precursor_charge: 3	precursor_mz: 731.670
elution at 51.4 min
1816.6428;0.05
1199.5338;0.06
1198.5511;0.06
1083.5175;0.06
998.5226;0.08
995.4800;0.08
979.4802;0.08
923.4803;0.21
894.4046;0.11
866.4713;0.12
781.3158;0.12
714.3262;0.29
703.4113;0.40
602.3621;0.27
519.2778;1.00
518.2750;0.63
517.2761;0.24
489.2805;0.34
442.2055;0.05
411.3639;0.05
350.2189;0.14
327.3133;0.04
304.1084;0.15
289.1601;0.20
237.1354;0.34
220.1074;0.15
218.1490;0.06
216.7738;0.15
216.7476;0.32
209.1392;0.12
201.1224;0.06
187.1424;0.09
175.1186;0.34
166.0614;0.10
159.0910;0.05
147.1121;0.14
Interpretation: NEKYDMITDC(cam)GYTISQVR - almost certain, 99%
Modified residues: carbamidomethylation on C10 | Monoisotopic mass: 2191.9878 Da | Matched intensity: 30% | Backbone bonds with an ion: 10 of 17 | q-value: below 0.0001 | Source protein: Olfactomedin-like protein 3 (OLFML3, Q0VCP3) | Location: 126-143 | Organism: Bos taurus | Neutral mass: 2191.988 Da
Peak assignments:
175.12 y1
489.28 y4
602.36 y5
703.41 y6
866.47 y7
923.48 y8
1083.52 y9
1198.55 y10
781.32 b6
894.40 b7

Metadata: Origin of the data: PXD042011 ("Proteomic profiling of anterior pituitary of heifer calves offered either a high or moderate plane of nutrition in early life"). The sample was taken from Bos taurus. Recorded for this sample: material: anterior pituitary; time: 21 weeks of age. Enzyme used for proteolysis: trypsin. The mass spectrometer used was Q Exactive HF, with HCD as the fragmentation method.